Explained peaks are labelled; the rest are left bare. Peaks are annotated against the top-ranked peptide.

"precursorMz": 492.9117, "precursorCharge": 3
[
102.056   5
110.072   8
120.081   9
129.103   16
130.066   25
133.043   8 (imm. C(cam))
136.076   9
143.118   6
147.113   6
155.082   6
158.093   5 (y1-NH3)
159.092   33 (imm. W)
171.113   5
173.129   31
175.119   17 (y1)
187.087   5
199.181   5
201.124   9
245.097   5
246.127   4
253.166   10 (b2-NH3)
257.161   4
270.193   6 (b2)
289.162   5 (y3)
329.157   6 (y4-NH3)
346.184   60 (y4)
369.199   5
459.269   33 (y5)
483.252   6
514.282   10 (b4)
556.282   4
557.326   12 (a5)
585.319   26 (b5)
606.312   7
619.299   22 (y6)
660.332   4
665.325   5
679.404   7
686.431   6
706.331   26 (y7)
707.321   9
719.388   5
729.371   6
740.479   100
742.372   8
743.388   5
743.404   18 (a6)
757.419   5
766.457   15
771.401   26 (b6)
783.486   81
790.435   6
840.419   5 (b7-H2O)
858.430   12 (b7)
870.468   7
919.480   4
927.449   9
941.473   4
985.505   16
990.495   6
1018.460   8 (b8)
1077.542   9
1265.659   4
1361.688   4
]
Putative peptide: IRPM(+15.99)AWSC(+57.02)LGGGR
ID confidence: firm
Explained intensity: 41%
Backbone bonds with an ion: 9 of 12

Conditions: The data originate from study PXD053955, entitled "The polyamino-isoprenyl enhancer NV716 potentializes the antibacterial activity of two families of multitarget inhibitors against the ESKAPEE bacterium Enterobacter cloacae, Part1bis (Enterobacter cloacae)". The biological source of the sample is Enterobacter cloacae. The peptides result from digestion with trypsin. Instrument = Q Exactive Plus. Note that fragments of known charge are reported as if singly charged.